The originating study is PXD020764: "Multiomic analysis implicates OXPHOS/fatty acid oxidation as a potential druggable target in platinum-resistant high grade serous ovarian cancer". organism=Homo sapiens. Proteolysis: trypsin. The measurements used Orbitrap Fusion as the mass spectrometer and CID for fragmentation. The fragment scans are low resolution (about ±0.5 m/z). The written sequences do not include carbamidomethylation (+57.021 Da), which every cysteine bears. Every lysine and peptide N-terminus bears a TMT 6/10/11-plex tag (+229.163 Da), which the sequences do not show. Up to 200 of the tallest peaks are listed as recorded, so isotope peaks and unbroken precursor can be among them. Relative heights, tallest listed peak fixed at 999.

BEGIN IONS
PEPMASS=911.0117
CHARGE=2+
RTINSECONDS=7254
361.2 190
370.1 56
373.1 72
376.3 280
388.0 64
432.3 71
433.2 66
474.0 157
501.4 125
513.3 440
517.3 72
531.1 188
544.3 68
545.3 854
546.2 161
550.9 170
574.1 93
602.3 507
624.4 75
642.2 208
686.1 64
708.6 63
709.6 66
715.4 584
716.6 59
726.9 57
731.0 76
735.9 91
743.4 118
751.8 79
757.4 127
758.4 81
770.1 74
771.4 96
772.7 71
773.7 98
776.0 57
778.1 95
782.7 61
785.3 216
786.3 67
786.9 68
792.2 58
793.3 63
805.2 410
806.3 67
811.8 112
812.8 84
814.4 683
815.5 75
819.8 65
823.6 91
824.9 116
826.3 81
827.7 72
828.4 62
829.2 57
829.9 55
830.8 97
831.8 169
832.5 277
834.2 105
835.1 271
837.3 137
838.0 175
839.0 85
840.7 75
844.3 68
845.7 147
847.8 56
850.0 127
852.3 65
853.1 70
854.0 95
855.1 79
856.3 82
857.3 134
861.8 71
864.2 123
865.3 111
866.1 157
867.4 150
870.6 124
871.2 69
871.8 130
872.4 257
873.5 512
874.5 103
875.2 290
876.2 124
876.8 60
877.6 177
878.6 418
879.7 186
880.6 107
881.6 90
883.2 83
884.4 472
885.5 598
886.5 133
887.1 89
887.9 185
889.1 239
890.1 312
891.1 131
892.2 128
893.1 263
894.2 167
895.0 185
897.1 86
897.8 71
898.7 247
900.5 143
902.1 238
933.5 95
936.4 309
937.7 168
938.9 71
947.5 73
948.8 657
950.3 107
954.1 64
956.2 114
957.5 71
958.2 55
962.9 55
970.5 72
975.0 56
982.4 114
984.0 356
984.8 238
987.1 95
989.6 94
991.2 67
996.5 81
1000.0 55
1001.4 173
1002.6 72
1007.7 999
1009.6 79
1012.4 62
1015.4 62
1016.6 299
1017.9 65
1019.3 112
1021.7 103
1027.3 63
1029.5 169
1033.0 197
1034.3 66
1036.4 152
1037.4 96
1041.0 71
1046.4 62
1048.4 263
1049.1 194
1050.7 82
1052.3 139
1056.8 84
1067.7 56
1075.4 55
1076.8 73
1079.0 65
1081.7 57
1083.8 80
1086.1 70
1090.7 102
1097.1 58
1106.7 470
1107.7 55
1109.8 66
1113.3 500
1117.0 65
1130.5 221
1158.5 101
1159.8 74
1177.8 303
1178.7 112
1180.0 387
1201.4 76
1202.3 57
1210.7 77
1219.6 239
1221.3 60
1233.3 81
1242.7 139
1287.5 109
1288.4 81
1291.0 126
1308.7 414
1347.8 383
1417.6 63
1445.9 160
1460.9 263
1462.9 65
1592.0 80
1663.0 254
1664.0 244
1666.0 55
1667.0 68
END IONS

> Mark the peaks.
b1 361.2
y1 376.3
y2 513.3
b3 531.1
b4 602.3
y3-H2O 624.4
y3 642.2
b5 715.4
b5 isotope 716.6
y4 805.2
y4 isotope 806.3
b6 814.4
b6 isotope 815.5
b7 885.5
b7 isotope 886.5
parent-H2O++ 902.1
y5 936.4
y6 1007.7
b8 1016.6
y7 1106.7
y7 isotope 1107.7
y8 1219.6
b10 1308.7
y10 1347.8
b11 1445.9
y11 1460.9

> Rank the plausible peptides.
{"MLGALVAMYEHK": "99%"}

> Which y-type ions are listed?
y1, y2, y3, y4, y5, y6, y7, y8, y10 and y11.

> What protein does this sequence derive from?
Glucose-6-phosphate isomerase (GPI, P06744), residues 486 to 497.